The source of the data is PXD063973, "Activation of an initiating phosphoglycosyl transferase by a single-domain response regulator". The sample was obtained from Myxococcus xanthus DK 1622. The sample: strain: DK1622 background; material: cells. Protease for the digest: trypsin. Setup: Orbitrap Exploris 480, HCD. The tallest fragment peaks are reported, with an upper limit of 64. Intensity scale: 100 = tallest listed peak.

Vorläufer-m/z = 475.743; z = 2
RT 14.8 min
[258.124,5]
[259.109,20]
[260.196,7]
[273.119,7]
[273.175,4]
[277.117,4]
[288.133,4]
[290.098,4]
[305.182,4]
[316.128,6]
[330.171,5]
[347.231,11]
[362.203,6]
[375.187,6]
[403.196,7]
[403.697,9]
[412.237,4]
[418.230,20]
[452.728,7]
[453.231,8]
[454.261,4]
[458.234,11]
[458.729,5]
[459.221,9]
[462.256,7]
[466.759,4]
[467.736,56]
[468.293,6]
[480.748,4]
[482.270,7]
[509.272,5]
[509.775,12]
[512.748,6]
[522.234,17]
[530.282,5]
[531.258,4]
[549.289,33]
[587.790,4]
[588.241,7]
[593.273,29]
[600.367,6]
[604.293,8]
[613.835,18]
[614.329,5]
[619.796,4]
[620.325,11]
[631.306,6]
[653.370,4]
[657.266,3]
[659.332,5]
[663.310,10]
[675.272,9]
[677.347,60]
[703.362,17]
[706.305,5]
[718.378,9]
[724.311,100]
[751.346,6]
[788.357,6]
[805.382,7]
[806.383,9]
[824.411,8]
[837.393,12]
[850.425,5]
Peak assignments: y3 at 305.182; y4 at 362.203; y5 at 522.234; y6 at 593.273; y7 at 724.311; y8 at 837.393; y6-H2O 2+ at 288.133; y7-H2O at 706.305
ID: LIMAC[+57.0215]GTGK
ID confidence: 99%
Mods: carbamidomethylation on C5
Formula: C39H71N11O12S2
Monoisotopic mass: 949.4725 Da
Explained intensity: 25%
Probably co-isolated: QFGASDSLK, 2+, precursor 476.74. Ions: y2 at 260.196; y3 at 347.231; y4 at 462.256; y5 at 549.289; y6 at 620.325; y7 at 677.347; y8 at 824.411